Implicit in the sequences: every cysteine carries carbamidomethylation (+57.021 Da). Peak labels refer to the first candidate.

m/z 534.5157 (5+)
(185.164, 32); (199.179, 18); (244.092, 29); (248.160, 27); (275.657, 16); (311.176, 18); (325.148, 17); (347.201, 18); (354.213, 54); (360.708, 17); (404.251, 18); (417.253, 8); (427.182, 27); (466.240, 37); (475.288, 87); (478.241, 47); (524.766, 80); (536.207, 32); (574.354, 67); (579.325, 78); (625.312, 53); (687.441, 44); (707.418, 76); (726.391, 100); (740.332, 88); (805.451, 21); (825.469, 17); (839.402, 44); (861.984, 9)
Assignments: 248.160 (y2 +TK), 404.251 (y4 +GV), 475.288 (y5 +A), 574.354 (y6 +V), 687.441 (y7 +L), 805.451 (y16 2+), 861.984 (y17 2+ +L), 275.657 (b5 2+), 311.176 (b6 2+ +A), 360.708 (b7 2+ +V), 417.253 (b8 2+ +I)
Peptide call: NKLGHAVILLGSEHEGKVVLVAGVTK
Confidence: 90%
Other contenders: -
Calculated monoisotopic mass: 2667.5436 Da
Intensity explained: 28%
Bond coverage: 11 of 25
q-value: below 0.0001
Protein match: Alanine--tRNA ligase (alaS, Q88EI8)
Location: 794-819
Precursor neutral mass: 2667.542 Da
Order taken from the database: N1-H5, G11-V19, G23-V24, T25-K26

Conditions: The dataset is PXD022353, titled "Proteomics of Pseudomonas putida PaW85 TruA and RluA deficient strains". The specimen is from Pseudomonas putida KT2440. Experimental condition: strain: PaW85 (KT2440 isogenic); material: whole cells; genotype: rluA deletion; medium: M9 glucose + casamino acids; time: mid-log phase. The digest was prepared with trypsin. Data were collected on LTQ Orbitrap XL.